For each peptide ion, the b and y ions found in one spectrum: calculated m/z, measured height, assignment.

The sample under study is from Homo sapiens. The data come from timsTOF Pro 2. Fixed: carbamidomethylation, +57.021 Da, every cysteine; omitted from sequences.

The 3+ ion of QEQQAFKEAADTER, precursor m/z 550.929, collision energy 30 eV
405.209:88 y3
460.228:74 y8^2+
514.226:50 b4
520.236:56 y4
533.762:17 y9^2+
569.280:43 y10^2+
591.273:38 y5
662.310:100 y6
697.339:19 y12^2+
791.353:42 y7
919.448:22 y8
1066.516:33 y9

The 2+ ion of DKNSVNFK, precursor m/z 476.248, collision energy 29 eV
294.181:79 y2
358.172:13 b3
408.224:34 y3
445.204:11 b4
507.293:44 y4
544.273:5 b5
594.325:46 y5
658.315:19 b6
708.367:100 y6
805.384:19 b7

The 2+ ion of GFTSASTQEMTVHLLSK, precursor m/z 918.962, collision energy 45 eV
234.145:21 y2
306.145:24 b3
347.229:67 y3
393.177:59 b4
460.313:22 y4
464.214:41 b5
551.246:22 b6
597.372:58 y5
652.294:20 b7
696.440:10 y6
797.488:43 y7
928.528:45 y8
1057.571:50 y9
1141.483:100 b11
1185.630:36 y10
1286.677:33 y11
1373.709:80 y12
1444.746:23 y13
1531.778:13 y14

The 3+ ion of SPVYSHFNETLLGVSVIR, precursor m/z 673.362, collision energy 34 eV
284.160:22 b3
336.161:39 b6^2+
428.784:16 y8^2+
474.303:100 y4
531.238:60 b9^2+
534.256:7 b5
573.372:19 y5
581.762:18 b10^2+
630.393:78 y6
638.304:18 b11^2+
671.315:7 b6
723.357:19 b13^2+
742.915:34 y13^2+
743.477:41 y7
818.383:16 b7
856.561:15 y8
917.497:30 y16^2+
932.426:7 b8
957.609:18 y9
1086.652:36 y10
1162.516:15 b10
1275.600:35 b11

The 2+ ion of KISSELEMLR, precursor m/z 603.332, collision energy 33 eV
419.243:43 y3
545.293:21 b5
548.286:26 y4
661.370:64 y5
790.413:33 y6
877.445:23 y7
964.477:100 y8
1077.561:36 y9

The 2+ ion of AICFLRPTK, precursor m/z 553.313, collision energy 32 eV
248.160:100 y2
345.213:40 y3
614.398:53 y5
761.467:76 y6
921.497:19 y7

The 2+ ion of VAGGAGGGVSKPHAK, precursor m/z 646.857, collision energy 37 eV
355.209:89 y3
413.214:82 b6
452.262:53 y4
580.357:60 y5
667.389:40 y6
766.457:100 y7
937.521:40 y10
938.505:20 b12
1008.559:95 y11
1122.601:36 y13
1193.639:91 y14

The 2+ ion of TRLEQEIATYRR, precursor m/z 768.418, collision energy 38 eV
500.283:87 b4
628.341:49 b5
757.384:57 b6
1036.553:47 y8
1042.553:23 b9
1278.680:42 y10
1361.717:100 b11

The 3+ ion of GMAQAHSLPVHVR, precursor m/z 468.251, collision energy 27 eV
274.187:19 y2
411.246:65 y3
472.775:87 y8^2+
508.293:9 y9^2+
510.315:20 y4
572.323:30 y10^2+
596.261:17 b6
607.367:81 y5
607.841:69 y11^2+
720.452:100 y6
796.377:43 b8
807.484:37 y7
944.542:24 y8
1015.580:11 y9

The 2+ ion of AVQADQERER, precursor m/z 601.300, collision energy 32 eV
370.208:23 b4
460.263:82 y3
485.235:100 b5
832.391:67 y6
1027.480:81 b9
1031.486:49 y8

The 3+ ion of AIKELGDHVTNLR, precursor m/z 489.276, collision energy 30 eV
370.214:41 y6^2+
402.246:29 y3
442.266:41 b4
456.238:38 y8^2+
482.267:21 b9^2+
503.294:73 y4
512.780:20 y9^2+
555.350:17 b5
577.302:23 y10^2+
602.362:100 y5
612.372:14 b6
641.349:26 y11^2+
727.398:17 b7
739.421:66 y6
854.448:28 y7
911.469:47 y8
1024.553:10 y9
1153.596:15 y10

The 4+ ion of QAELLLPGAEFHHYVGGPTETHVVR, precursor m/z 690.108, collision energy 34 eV
329.146:65 b3
373.256:100 y3
442.230:65 b4
510.315:25 y4
611.362:62 y5
740.405:98 y6
794.903:62 y14^2+
841.453:52 y7
996.987:25 y18^2+
1045.514:38 y19^2+
1052.548:95 y10
1151.617:67 y11

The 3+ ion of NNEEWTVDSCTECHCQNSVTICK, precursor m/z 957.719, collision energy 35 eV
358.136:68 b3
487.178:100 b4
521.275:48 y4
620.344:36 y5
673.258:53 b5
703.802:17 y11^2+
768.324:27 y12^2+
774.305:18 b6
898.863:19 y14^2+
942.379:66 y15^2+
999.892:44 y16^2+
1049.427:36 y17^2+
1082.891:41 b17^2+
1099.950:54 y18^2+
1192.990:8 y19^2+
1257.511:35 y20^2+
1322.033:27 y21^2+